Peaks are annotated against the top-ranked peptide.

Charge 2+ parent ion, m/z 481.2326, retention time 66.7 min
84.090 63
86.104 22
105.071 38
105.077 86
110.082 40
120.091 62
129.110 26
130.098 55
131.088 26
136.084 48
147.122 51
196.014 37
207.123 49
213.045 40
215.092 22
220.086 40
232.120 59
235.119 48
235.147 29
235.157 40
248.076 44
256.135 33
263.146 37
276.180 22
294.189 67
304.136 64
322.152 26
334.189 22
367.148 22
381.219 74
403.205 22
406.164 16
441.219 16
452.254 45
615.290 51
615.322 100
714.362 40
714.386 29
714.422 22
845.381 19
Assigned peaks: y2 294.189, y3 381.219, y4 452.254, y5 615.322, y6 714.386, b2 248.076, a2 220.086
Proposed sequence: SC[+57.0215]VYASFK
Confidence in the match: 99%
Modifications: carbamidomethylation on C2; Theoretical neutral mass: 960.4375 Da; Mass error: +13.7 ppm; Share of listed intensity explained: 24%; Bond coverage: 5 of 7; From protein: tRNA (guanine-N(7)-)-methyltransferase (trmB, O25443); Protein positions: 37-44; Species: Helicobacter pylori; Observed mass: 960.451 Da; Residues the ladder does not order: S1-C2, F7-K8

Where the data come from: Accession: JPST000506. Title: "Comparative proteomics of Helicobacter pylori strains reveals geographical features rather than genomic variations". Sample conditions: organism: Helicobacter pylori. Enzyme: trypsin.